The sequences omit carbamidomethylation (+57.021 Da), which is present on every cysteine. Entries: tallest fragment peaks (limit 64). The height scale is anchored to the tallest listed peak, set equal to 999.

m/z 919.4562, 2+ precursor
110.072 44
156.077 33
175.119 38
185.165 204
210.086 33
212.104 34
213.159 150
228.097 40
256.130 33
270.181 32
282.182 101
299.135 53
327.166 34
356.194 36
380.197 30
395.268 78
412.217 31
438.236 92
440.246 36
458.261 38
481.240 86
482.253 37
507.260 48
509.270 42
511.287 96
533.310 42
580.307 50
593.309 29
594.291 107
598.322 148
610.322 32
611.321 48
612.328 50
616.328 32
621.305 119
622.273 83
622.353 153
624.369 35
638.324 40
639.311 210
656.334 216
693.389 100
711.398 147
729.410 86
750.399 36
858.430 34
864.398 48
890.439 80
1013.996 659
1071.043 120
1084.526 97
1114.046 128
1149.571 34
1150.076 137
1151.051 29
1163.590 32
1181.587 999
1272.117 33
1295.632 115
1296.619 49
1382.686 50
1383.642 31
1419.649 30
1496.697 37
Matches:
1) VLGANSNPPEFTQTAYK via the M+1 peak - probable, 85%
Chemical formula: C82H125N21O27 | Intensity explained: 41% | Bond coverage: 9 of 16 | Taxon: Homo sapiens
What each peak is: y10 1181.587 | b7 656.334 | b7-NH3 639.311 | a2 185.165 | b2 213.159 | y11 1295.632 | y9 1084.526 | b5-NH3 438.236 | internal SNP 299.135 | y5+i 611.321 | b7-H2O 638.324 | y4 482.253 | y13 1496.697 | internal LGAN 356.194 | y7 858.430 | y5 610.322 | b3 270.181 | y10-H2O 1163.590

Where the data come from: This sample is of Homo sapiens origin. The proteins had been digested by trypsin. The peptide ions were fragmented by HCD.